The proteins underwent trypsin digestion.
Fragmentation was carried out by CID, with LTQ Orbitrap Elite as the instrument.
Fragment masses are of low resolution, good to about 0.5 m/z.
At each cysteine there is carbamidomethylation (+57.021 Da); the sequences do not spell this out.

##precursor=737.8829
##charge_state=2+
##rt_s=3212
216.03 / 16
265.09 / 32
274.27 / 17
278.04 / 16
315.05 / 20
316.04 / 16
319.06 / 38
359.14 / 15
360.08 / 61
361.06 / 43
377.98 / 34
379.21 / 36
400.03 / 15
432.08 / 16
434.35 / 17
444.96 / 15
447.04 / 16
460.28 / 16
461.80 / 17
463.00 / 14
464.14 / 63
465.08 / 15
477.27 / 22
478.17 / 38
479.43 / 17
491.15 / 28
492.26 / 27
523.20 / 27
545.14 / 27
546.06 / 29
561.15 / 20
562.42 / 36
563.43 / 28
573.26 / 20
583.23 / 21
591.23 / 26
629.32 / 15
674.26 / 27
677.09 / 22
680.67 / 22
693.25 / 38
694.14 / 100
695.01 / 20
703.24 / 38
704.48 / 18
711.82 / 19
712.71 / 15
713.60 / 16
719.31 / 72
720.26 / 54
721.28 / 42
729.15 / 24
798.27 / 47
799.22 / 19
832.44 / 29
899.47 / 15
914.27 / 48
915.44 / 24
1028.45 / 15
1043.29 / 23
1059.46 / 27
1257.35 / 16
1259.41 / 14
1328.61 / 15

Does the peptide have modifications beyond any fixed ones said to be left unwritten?
None to report.

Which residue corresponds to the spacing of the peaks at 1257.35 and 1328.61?
Here the gap is 71.26, a match for alanine (A) with its residue mass of 71.04.

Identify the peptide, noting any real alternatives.
SQAEQVRDELTAK
Certainty: near certain, 99%

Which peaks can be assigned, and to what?
b2 216.03; y3 319.06; y4 432.08; y5 561.15; b11++ 629.32; y12++ 694.14; y7 832.44; b8 914.27; b8 13C 915.44; b9 1043.29; y9 1059.46; b11 1257.35; y11 1259.41; b12 1328.61

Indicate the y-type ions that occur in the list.
y3, y4, y5, y7, y9, y11 and y12.

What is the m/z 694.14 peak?
m/z 694.14 = y12++; the last 12 residues (QAEQVRDELTAK), charge 2+.